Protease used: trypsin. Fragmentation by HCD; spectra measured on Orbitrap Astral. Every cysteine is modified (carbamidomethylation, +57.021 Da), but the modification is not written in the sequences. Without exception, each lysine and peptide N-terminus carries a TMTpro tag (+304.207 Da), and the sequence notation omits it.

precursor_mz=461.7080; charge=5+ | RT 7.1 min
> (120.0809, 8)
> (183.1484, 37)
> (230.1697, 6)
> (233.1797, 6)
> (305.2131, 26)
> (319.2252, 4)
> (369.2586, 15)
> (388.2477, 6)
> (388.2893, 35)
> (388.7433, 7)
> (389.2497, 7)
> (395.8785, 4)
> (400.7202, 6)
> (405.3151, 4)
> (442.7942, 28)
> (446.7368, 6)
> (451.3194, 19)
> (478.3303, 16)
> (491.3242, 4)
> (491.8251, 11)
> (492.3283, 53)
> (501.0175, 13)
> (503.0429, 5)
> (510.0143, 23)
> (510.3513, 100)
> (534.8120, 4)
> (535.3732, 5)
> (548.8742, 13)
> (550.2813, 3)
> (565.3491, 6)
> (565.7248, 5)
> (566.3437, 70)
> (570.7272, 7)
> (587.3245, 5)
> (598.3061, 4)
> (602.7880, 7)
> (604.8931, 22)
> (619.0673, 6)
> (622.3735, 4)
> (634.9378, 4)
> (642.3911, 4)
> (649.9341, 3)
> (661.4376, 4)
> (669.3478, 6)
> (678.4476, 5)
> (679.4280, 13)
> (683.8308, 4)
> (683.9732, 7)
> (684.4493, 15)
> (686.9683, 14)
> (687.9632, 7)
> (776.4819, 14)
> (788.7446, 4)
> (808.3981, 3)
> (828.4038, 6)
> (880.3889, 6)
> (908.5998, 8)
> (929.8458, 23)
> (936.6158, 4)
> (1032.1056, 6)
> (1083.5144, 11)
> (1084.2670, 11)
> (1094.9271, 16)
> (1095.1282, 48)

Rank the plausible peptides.
KFVIKPIDK
Confidence: 99%

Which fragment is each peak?
120.0809 is immonium F | 305.2131 is whole tag | 369.2586 is b1^2+ | 388.7433 is y4^2+ | 442.7942 is b2^2+ | 451.3194 is y1 | 492.3283 is b3^2+ | 510.3513 is b5^3+ | 548.8742 is b4^2+ | 566.3437 is y2 | 604.8931 is y5^2+ | 661.4376 is y6^2+ | 679.4280 is y3 | 776.4819 is y4

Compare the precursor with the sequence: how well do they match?
Compared with the calculated m/z (461.7090), the error amounts to -2.2 ppm.

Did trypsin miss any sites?
1 in total, after K1.

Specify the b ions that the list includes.
b1, b2, b3, b4 and b5.

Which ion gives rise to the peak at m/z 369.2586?
m/z 369.2586: b1^2+, the first residue (K), charge 2+.